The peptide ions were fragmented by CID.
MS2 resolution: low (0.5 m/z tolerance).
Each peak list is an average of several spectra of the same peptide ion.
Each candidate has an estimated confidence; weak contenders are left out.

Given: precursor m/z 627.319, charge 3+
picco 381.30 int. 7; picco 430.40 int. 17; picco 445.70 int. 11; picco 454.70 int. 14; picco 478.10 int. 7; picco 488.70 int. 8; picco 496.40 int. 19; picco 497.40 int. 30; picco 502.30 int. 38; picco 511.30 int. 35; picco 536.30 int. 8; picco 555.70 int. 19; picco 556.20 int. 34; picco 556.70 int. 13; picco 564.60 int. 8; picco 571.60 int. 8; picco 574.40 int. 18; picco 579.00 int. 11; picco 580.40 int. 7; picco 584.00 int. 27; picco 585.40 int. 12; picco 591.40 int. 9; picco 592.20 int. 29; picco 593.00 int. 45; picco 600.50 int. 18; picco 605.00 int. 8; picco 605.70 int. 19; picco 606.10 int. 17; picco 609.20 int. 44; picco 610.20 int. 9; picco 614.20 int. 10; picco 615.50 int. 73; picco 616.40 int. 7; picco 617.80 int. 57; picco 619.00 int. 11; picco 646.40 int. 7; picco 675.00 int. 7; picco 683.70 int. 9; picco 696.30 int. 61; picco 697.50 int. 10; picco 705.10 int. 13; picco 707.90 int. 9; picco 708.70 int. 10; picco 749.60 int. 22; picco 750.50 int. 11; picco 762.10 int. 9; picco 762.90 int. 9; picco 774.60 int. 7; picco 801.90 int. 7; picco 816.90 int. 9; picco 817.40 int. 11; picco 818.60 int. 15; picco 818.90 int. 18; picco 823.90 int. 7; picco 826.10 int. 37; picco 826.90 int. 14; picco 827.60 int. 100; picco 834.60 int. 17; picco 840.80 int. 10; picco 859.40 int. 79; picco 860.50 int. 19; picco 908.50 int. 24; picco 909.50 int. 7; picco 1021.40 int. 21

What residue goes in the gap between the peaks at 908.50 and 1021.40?
For a gap of 112.90, the match is leucine or isoleucine (L/I), with residue mass 113.08.

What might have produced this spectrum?
LLTGHEQEIYSLDFSK, probability 99%

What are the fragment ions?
[(381.30, "y3"), (430.40, "y7^2+"), (454.70, "b8^2+"), (496.40, "y4"), (502.30, "b9-18^2+"), (511.30, "b9^2+"), (593.00, "b10^2+"), (609.20, "y5"), (610.20, "y5 13C"), (615.50, "y10^2+"), (696.30, "y6"), (823.90, "b14^2+"), (827.60, "y14^2+"), (859.40, "y7"), (860.50, "y7 13C"), (908.50, "b8"), (909.50, "b8 13C"), (1021.40, "b9")]

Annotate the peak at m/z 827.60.
m/z: 827.60 | Ion: y14^2+ | Description: the last 14 residues (TGHEQEIYSLDFSK), charge 2+

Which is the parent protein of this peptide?
Transcriptional repressor tup12 (tup12, Q9UUG8), residues 383 to 398.

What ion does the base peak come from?
m/z 827.60 is y14^2+: the last 14 residues (TGHEQEIYSLDFSK), charge 2+.

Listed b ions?
b8, b9, b10 and b14.